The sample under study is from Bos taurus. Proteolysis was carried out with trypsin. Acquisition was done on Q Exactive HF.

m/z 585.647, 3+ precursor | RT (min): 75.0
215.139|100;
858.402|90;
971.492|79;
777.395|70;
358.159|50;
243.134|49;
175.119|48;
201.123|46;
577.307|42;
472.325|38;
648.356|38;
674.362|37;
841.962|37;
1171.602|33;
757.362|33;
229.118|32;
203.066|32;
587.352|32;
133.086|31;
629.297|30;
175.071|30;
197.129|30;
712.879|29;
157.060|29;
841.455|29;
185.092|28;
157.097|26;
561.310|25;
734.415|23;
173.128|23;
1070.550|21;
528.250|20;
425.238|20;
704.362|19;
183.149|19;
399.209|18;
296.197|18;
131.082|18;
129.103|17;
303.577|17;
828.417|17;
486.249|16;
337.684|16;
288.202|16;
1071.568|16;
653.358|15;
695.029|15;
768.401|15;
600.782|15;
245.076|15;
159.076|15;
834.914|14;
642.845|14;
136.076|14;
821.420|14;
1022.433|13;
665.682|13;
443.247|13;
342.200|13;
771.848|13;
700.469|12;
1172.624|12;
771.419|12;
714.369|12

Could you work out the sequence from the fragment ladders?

The neutral mass is 1753.919 Da for the 3+ precursor at m/z 585.647.

y-ion ladder, read starting at the C-terminus, from H2O plus a proton (19.018):
y1 175.119: +156.101 = R
y3 399.209: +224.090 = a gap that could be H + S
y4 528.250: +129.041 = E
y5 629.297: +101.047 = T
y6 757.362: +128.065 = Q
y7 858.402: +101.040 = T
y8 971.492: +113.090 = L/I
y9 1070.550: +99.058 = V
y10 1171.602: +101.052 = T
From the end of the y ladder to the whole peptide (MH+): 583.32 = residues not identified by this step

The b ladder begins at 1.007 (a proton) and is read from the N-terminus:
b2 243.134: +242.127 = a gap that could be E + L/I, or K + N
b3 358.159: +115.025 = D

From b 358.159, y 1171.602 and the neutral mass: 226.17 = perhaps L/I + L/I

Partial sequence: {242.127}D{226.17}TVLTQTE{224.090}R. Leu and Ile weigh the same, so both are written L.

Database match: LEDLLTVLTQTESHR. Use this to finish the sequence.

- LE: calculated 242.127, observed 242.127
- LL: calculated 226.168, observed 226.17
- SH: calculated 224.091, observed 224.090
Whole peptide: calculated 1753.921 Da, measured 1753.919.

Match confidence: 99%
Peak labels:
m/z 175.119: y1
m/z 215.139: a2
m/z 243.134: b2
m/z 342.200: DLL internal
m/z 358.159: b3
m/z 399.209: y3
m/z 443.247: DLLT internal
m/z 486.249: y8^2
m/z 528.250: y4
m/z 577.307: y10-18^2
m/z 629.297: y5
m/z 642.845: y11^2
m/z 757.362: y6
m/z 821.420: y14^2
m/z 858.402: y7
m/z 971.492: y8
m/z 1070.550: y9
m/z 1171.602: y10
Another precursor seems to contribute: SDEEYRELFDLALR/3 at m/z 585.96, with b2 203.066, y2 288.202, y4 472.325, y5 587.352, y6 734.415, b8 1022.433